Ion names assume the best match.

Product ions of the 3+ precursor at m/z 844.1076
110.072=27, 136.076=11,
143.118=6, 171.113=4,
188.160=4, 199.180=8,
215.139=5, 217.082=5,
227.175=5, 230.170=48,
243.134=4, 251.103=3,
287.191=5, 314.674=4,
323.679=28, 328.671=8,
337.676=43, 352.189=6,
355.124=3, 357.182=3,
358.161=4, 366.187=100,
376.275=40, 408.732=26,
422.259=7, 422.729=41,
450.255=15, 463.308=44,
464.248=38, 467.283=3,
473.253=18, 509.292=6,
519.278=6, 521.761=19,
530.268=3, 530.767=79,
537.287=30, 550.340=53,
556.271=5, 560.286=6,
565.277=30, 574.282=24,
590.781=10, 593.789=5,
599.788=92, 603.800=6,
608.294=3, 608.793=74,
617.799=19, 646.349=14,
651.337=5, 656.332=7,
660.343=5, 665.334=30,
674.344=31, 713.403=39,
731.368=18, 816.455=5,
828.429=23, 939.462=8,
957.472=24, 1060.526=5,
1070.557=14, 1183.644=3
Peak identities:
- y1, 376.275
- y2, 463.308
- y3, 550.340
- y4, 713.403
- y5, 828.429
- y6, 957.472
- y7, 1070.557
- y8, 1183.644
- b1, 287.191
- b2, 450.255
- b3, 537.287
- b4, 674.344
- b4^2+, 337.676
- b5, 731.368
- b5^2+, 366.187
- b6^2+, 422.729
- b7^2+, 473.253
- b8, 1060.526
- b8^2+, 530.767
- b9^2+, 574.282
- b10^2+, 617.799
- y6-18, 939.462
- b3-18, 519.278
- b4-18, 656.332
- b4-18^2+, 328.671
- b5-18^2+, 357.182
- b7-18^2+, 464.248
- b8-18^2+, 521.761
- b9-18^2+, 565.277
- b10-18^2+, 608.793
- b11-18^2+, 665.334
- a2, 422.259
- a3, 509.292
- a4, 646.349
- int GL-28, 143.118
- int GL, 171.113
- int LL-28, 199.180
- int LT, 215.139
- int TD, 217.082
- int LL, 227.175
- int LE, 243.134
- int YS, 251.103
- int LED, 358.161
- Imm-H, 110.072
- Imm-Y, 136.076
- intact tag, 230.170
Assignment: [TMT6plex]-GYSHGLTDSSLLLEDYSSK[TMT6plex]
Posterior probability: 99%
Other contenders: n/a
PTMs: a TMT 6/10/11-plex tag on the N-terminus and a TMT 6/10/11-plex tag on K19
Error: +0.2 ppm
Matched intensity: 83%
Bonds covered: 18 of 18
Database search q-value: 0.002
Observed mass: 2529.301 Da
Peptide ends: one end was not made by the enzyme

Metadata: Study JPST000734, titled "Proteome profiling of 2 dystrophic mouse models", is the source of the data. Organism: Mus musculus. Sample conditions: strain: C57BL/6 background; material: tibialis anterior muscle; health: mixed: healthy and Duchenne muscular dystrophy models; multiplexed genotypes: wild type, mdx, mdx52 (3 mice each); fraction: IEF fraction 51. Digest: trypsin. Acquisition: HCD on Q Exactive.